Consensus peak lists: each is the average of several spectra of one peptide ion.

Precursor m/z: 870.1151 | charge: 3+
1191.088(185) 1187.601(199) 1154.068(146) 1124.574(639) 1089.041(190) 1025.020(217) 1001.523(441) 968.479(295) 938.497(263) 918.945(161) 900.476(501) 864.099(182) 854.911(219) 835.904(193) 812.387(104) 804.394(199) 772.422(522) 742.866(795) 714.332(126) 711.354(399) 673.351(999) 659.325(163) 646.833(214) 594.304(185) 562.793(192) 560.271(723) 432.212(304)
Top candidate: VQAIKPDWWPAEWTQVLQEQR
Confidence: firm
Not ruled out: -
Intensity explained: 94%
Peak annotations:
673.351,y5
742.866,y12(2+)
560.271,y4
1124.574,b9
772.422,y6
900.476,y7
1001.523,y8
711.354,b12(2+)
432.212,y3
968.479,b16(2+)
938.497,b8
854.911,b14(2+)
1025.020,b17(2+)
646.833,b11(2+)
804.394,b13(2+)
1187.601,y9
835.904,y13(2+)
562.793,b9(2+)
1089.041,b18(2+)
594.304,y9(2+)
1191.088,y19(2+)
864.099,parent-H2O(3+)
918.945,b15(2+)

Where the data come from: The origin of the sample is Zea mays. Fragmentation mode: CID.